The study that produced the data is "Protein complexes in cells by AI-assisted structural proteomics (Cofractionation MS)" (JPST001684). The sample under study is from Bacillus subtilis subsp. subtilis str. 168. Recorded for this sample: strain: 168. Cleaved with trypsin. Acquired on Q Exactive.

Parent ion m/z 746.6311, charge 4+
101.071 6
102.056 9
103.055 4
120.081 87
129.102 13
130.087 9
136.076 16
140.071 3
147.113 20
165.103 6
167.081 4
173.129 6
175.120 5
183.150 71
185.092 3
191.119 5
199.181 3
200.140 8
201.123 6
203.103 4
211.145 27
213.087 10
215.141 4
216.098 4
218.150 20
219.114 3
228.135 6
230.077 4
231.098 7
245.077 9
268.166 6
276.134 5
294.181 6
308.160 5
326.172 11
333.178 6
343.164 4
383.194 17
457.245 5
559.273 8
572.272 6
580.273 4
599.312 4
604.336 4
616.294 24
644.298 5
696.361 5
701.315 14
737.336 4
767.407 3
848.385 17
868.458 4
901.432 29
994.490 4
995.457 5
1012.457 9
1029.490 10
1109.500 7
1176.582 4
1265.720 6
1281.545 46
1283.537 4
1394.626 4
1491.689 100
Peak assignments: 147.113 y1 | 294.181 y2 | 457.245 y3 | 572.272 y4 | 701.315 y5 | 901.432 y7 | 1029.490 y8 | 231.098 b2 | 1265.720 b12 | 129.102 y1-H2O | 130.087 y1-NH3 | 1012.457 y8-NH3 | 580.273 y9-NH3²⁺ | 737.336 y12-H2O²⁺ | 213.087 b2-H2O | 326.172 b3-H2O | 102.056 a1 | 203.103 a2 | 173.129 int. SI-CO | 183.150 int. PL-CO | 191.119 int. AF-CO | 200.140 int. LN-CO | 201.123 int. SI | 211.145 int. PL | 215.141 int. TI | 216.098 int. NT | 219.114 int. AF | 228.135 int. LN | 230.077 int. ND | 245.077 int. DE | 276.134 int. FQ | 343.164 int. LND | 101.071 imm. Q | 120.081 imm. F | 136.076 imm. Y
Match: ETIANTLGRPLVLNDEAFQSIEDYFK - highly likely
Modified residues: none | Molecular formula: C134H207N33O44 | Theoretical neutral mass: 2982.4975 Da | Backbone bonds with an ion: 9 of 25 | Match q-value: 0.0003 | Species: Bacillus subtilis | Precursor neutral mass: 2982.495 Da | Residues whose order the peaks leave open: E1-T2, I3-V12, L13-F18, S20-I21